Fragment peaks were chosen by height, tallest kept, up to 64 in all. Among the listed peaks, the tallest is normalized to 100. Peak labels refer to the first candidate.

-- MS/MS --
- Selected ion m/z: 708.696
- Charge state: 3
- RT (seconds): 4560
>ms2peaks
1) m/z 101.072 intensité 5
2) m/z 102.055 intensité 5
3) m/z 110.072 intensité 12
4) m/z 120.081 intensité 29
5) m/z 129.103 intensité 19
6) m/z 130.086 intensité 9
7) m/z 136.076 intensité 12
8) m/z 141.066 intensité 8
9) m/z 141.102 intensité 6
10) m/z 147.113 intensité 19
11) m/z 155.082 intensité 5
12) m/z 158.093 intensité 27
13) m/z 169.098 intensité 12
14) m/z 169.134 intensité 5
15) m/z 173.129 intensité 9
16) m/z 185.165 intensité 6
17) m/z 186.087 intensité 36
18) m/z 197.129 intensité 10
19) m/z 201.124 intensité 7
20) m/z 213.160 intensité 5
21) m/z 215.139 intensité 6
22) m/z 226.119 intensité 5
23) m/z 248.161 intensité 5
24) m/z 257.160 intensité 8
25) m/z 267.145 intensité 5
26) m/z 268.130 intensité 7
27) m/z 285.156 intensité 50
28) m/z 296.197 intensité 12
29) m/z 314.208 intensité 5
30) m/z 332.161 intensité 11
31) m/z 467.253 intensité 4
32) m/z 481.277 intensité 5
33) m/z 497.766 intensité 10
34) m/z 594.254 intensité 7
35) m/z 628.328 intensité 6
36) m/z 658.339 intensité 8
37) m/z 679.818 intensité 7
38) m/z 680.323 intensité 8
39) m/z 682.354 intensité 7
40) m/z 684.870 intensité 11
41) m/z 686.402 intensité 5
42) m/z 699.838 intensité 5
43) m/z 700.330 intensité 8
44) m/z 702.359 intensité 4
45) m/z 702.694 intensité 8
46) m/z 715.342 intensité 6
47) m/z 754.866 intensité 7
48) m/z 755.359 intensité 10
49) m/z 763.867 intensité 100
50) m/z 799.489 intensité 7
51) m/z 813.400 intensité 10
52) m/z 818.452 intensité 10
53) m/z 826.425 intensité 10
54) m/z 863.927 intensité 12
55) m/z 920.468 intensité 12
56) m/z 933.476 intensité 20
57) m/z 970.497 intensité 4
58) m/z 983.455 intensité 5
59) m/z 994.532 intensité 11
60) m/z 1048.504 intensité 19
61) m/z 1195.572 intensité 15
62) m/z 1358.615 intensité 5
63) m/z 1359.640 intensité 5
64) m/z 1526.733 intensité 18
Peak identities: y1 (147.11); y2 (248.16); y7 (818.45); y8 (933.48); y9 (1048.50); y10 (1195.57); y11++ (679.82); y12++ (715.34); y13 (1526.73); y13++ (763.87); y14++ (813.40); y15++ (863.93); y16++ (920.47); b2 (186.09); b3 (285.16); y1-H2O (129.10); y1-NH3 (130.09); y13-H2O++ (754.87); y13-NH3++ (755.36); b3-H2O (267.15); b3-NH3 (268.13); b5-H2O (481.28); a2 (158.09); a3 (257.16); p-H2O+++ (702.69); internal-PA-CO (141.10); internal-PA (169.10); internal-VP-CO (169.13); internal-TV-CO (173.13); internal-VI-CO (185.17); internal-VP (197.13); internal-TV (201.12); internal-VI (213.16); internal-IT (215.14); internal-VIT-H2O (296.20); internal-VIT (314.21); internal-PAY (332.16); internal-PAYFN(deam) (594.25); Imm-Q (101.07); Imm-F (120.08); Imm-Y (136.08); y11++ 13C (680.32)
Putative peptide: NAVITVPAYFN(deam)DSQRQATK
Conf.: 99%
Modified residues: deamidation on N11 | Elemental formula: C93H146N26O31 | Theoretical neutral mass: 2123.0647 Da | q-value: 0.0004 | Precursor neutral mass: 2123.066 Da

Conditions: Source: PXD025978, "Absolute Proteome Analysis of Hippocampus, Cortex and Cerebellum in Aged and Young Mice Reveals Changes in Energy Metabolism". The sample under study is from Mus musculus. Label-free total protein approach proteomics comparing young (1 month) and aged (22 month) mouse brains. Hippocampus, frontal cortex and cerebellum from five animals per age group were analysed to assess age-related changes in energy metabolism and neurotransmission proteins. Digestion enzyme: trypsin. Mass spectrometer: Q Exactive HF. Fragmentation method: HCD.